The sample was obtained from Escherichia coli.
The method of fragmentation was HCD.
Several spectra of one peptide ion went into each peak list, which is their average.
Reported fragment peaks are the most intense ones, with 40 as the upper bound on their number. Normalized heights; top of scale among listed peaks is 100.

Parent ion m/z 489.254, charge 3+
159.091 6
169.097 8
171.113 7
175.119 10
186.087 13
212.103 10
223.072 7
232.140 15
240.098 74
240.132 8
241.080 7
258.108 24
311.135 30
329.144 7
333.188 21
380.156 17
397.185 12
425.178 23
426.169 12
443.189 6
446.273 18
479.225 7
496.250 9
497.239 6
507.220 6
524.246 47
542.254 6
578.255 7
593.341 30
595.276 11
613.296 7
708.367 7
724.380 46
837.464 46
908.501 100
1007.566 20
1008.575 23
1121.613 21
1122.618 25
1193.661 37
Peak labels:
mz,ion
175.119,y1
232.140,y2
333.188,y3
446.273,y4
593.341,y5
258.108,b2
329.144,b3
443.189,b4
542.254,b5
613.296,b6
240.098,b2-H2O
241.080,b2-NH3
311.135,b3-H2O
425.178,b4-H2O
524.246,b5-H2O
708.367,b7-H2O
171.113,internal VA
186.087,internal AN
479.225,internal ALM(ox)F
Candidates:
1) EQANVALM(ox)FLTGR: high
Modified residues: oxidation on M8; Monoisotopic mass: 1464.7395 Da; Order not fixed by the main ion series: E1-Q2, L7-M8